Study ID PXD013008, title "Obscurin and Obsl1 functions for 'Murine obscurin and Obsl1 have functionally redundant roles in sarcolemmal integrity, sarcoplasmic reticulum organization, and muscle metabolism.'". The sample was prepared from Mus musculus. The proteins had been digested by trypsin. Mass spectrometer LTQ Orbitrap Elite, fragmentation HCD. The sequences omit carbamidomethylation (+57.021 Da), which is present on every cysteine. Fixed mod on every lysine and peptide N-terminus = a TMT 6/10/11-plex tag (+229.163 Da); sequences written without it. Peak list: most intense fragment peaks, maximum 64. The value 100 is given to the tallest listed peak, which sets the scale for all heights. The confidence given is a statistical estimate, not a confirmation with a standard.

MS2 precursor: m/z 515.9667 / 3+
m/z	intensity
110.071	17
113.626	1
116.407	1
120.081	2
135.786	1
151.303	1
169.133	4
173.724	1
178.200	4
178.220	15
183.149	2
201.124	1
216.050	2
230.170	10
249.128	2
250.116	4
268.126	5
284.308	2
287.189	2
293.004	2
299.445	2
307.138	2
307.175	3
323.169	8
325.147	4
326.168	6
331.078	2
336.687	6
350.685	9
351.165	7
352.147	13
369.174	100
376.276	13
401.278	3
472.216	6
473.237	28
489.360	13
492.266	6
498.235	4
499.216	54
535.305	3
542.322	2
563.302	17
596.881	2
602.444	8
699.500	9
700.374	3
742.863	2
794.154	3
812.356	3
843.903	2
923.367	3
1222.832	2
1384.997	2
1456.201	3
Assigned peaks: {"immonium H": 110.071, "immonium F": 120.081, "whole tag": 230.170, "b(4)++": 350.685, "y(1)": 376.276, "y(2)": 489.360, "b(2)": 492.266, "a(3)": 535.305, "b(3)": 563.302, "y(3)": 602.444, "y(4)": 699.500}
Candidate sequences:
1. DFAHM[Oxidation]PLLK (confidence 99%)
Theoretical neutral mass: 1544.8791 Da
Matched intensity: 24%
Organism: Mus musculus
Precursor neutral mass: 1544.878 Da